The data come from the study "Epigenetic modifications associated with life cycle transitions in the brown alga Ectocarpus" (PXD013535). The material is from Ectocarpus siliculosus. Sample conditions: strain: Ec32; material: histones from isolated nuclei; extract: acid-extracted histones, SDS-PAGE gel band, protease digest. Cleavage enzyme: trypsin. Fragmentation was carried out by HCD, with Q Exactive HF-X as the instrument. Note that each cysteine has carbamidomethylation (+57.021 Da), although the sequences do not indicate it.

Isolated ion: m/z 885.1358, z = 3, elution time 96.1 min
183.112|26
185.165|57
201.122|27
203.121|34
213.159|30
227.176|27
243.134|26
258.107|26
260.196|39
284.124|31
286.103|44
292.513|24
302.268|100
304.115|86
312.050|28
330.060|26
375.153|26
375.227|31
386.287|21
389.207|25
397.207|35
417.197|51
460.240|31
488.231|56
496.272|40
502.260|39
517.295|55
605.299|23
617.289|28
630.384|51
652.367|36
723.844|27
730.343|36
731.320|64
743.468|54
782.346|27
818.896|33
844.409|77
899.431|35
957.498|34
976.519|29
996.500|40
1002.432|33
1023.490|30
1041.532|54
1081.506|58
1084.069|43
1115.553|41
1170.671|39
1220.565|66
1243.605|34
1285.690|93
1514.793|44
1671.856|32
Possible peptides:
1) TSDIAPGELVGVTQDGQELLIAADLK	high, 90%
PTMs: none; Chemical formula: C115H193N29O42; Calculated mass: 2652.3858 Da; Precursor mass error: -0.1 ppm; Protein match: Ferredoxin component (Esi_0059_0038, D8LQ48); Protein's organism: Ectocarpus siliculosus; Observed mass: 2652.386 Da; Residues whose order the peaks leave open: T1-D3, P6-V12, T13-Q14, G16-L19, L25-K26
Annotation: 258.107 is int. AAD, 260.196 is y2, 284.124 is int. PGE, 286.103 is b3-H2O, 304.115 is b3, 375.227 is y3, 397.207 is int. DIAP, 417.197 is b4, 460.240 is a5, 488.231 is b5, 496.272 is int. PGELV, 517.295 is y5, 630.384 is y6, 743.468 is y7, 1170.671 is y11, 1285.690 is y12, 1514.793 is y14